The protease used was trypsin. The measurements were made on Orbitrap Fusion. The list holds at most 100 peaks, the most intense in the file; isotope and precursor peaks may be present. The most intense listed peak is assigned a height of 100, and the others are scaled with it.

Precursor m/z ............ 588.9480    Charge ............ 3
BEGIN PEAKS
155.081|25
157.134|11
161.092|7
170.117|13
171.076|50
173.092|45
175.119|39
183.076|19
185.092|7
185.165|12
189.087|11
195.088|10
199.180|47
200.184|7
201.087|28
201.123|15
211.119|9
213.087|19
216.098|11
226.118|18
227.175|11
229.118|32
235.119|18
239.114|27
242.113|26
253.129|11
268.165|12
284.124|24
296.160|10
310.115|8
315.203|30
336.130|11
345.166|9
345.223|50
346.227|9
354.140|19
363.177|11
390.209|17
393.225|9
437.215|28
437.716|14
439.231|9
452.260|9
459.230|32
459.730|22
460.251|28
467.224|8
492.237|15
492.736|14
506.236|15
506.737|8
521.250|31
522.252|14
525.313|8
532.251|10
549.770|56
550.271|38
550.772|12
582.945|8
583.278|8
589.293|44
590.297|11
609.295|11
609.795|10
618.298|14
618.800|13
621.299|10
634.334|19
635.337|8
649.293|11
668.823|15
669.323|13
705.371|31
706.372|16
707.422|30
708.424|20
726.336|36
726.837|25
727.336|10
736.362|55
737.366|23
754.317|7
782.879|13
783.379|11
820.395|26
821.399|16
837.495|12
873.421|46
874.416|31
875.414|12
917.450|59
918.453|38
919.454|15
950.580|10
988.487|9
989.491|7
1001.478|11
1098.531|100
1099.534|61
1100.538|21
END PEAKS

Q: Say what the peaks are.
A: 175.119 is y1 +R; 345.223 is y3 +AV; 460.251 is y4 +D; 736.362 is y6 +FE; 873.421 is y7 +H; 437.215 is y7++; 1001.478 is y8 +Q; 1098.531 is y9 +P; 549.770 is y9++; 618.298 is y10++ +H; 668.823 is y11++ +T; 726.336 is y12++ +D; 782.879 is y13++ +I; 522.252 is y13+++; 201.087 is b2 +EA; 492.237 is y8-H2O++; 609.295 is y10-H2O++; 183.076 is b2-H2O; 296.160 is b3-H2O; 649.293 is b6-H2O; 506.236 is b9-H2O++; 173.092 is a2; 582.945 is prec-H2O+++; 201.123 is ID-CO internal; 211.119 is TH-CO internal; 226.118 is PQ internal; 229.118 is ID internal; 235.119 is HP internal; 239.114 is TH internal; 336.130 is DTH-H2O internal; 354.140 is DTH internal; 363.177 is HPQ internal; 467.224 is IDTH internal; 754.317 is PQHFED internal; 346.227 is y3 isotope; 437.716 is y7++ isotope; 492.736 is y8-H2O++ isotope; 506.737 is b9-H2O++ isotope; 550.271 is y9++ isotope; 550.772 is y9++ 2nd isotope; 583.278 is prec-H2O+++ isotope; 609.795 is y10-H2O++ isotope; 618.800 is y10++ isotope; 669.323 is y11++ isotope; 726.837 is y12++ isotope; 727.336 is y12++ 2nd isotope; 737.366 is y6 isotope; 783.379 is y13++ isotope; 1099.534 is y9 isotope; 1100.538 is y9 2nd isotope

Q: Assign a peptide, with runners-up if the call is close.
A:
- EAIDTHPQHFEDAVR - 99%
Likely interfering peptide: TSAPDALMSGAR (2+, m/z 588.79): 189.087 is b2; 390.209 is y4; 521.250 is y5; 634.334 is y6; 705.371 is y7; 820.395 is y8; 917.450 is y9; 988.487 is y10